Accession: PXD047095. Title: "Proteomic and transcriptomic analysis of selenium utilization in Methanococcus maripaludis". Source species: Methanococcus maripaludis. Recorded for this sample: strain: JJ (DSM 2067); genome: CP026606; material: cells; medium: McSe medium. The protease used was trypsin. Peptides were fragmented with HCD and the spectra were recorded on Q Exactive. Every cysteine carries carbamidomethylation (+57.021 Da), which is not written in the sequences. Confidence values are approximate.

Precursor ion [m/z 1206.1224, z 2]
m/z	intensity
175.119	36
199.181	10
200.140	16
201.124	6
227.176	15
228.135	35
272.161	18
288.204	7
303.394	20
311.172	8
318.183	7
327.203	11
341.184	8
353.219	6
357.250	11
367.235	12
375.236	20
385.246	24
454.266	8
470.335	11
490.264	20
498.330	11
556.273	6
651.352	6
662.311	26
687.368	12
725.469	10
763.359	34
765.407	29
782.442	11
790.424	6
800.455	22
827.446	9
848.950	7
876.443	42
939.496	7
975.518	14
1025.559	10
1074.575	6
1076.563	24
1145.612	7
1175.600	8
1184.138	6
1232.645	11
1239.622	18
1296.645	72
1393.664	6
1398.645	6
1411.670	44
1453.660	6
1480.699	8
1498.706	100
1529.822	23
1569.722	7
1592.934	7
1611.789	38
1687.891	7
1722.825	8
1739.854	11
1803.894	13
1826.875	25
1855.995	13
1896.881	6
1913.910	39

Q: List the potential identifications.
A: ILTGISSQISDGYTVLTGDDSIR
Reliability: 99%

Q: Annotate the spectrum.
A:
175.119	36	y1
199.181	10	a2
200.140	16	?
201.124	6	internal IS
227.176	15	b2
228.135	35	?
272.161	18	internal LTG
288.204	7	y2
303.394	20	?
311.172	8	?
318.183	7	?
327.203	11	?
341.184	8	?
353.219	6	?
357.250	11	a4
367.235	12	b4-H2O
375.236	20	y3
385.246	24	b4
454.266	8	?
470.335	11	a5
490.264	20	y4
498.330	11	b5
556.273	6	?
651.352	6	?
662.311	26	y6
687.368	12	?
725.469	10	?
763.359	34	y7
765.407	29	?
782.442	11	b8-H2O
790.424	6	?
800.455	22	b8
827.446	9	?
848.950	7	?
876.443	42	y8
939.496	7	?
975.518	14	y9
1025.559	10	?
1074.575	6	?
1076.563	24	y10
1145.612	7	?
1175.600	8	?
1184.138	6	?
1232.645	11	?
1239.622	18	y11
1296.645	72	y12
1393.664	6	y13-H2O
1398.645	6	?
1411.670	44	y13
1453.660	6	?
1480.699	8	y14-H2O
1498.706	100	y14
1529.822	23	?
1569.722	7	?
1592.934	7	?
1611.789	38	y15
1687.891	7	?
1722.825	8	y16-NH3
1739.854	11	y16
1803.894	13	?
1826.875	25	y17
1855.995	13	?
1896.881	6	y18-NH3
1913.910	39	y18

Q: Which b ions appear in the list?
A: b2, b4, b5 and b8.